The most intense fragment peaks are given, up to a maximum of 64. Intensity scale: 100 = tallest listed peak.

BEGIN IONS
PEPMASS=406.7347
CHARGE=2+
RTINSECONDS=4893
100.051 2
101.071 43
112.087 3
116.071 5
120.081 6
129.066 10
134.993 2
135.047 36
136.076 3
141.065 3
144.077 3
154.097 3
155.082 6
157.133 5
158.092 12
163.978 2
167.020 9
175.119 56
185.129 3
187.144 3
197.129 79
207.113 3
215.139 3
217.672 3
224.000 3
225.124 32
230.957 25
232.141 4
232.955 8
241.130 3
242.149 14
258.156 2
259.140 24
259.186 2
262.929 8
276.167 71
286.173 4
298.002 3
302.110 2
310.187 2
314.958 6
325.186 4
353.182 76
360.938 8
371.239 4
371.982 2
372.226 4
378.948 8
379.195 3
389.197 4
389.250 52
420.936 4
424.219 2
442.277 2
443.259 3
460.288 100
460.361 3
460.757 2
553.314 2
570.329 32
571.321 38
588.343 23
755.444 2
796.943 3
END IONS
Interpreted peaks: 175.119 (y1); 276.167 (y2); 389.250 (y3); 460.288 (y4); 588.343 (y5); 225.124 (b2); 353.182 (b3); 424.219 (b4); 158.092 (y1-NH3); 258.156 (y2-H2O); 259.140 (y2-NH3); 371.239 (y3-H2O); 372.226 (y3-NH3); 442.277 (y4-H2O); 443.259 (y4-NH3); 571.321 (y5-NH3); 207.113 (b2-H2O); 197.129 (a2); 325.186 (a3); 157.133 (int AL-CO); 185.129 (int AL); 187.144 (int LT-CO); 215.139 (int LT); 242.149 (int LQ); 101.071 (Q immonium); 112.087 (R-NH3 immonium)
Top candidate: [-17.0265]-QLQALTR (confidence 99%)
Calculated monoisotopic mass: 811.4552 Da; Explained intensity: 74%; Bond coverage: 5 of 6; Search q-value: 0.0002; Stretches of unproven order: Q1-L2

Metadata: The digestion used trypsin. Spectra from Q Exactive HF.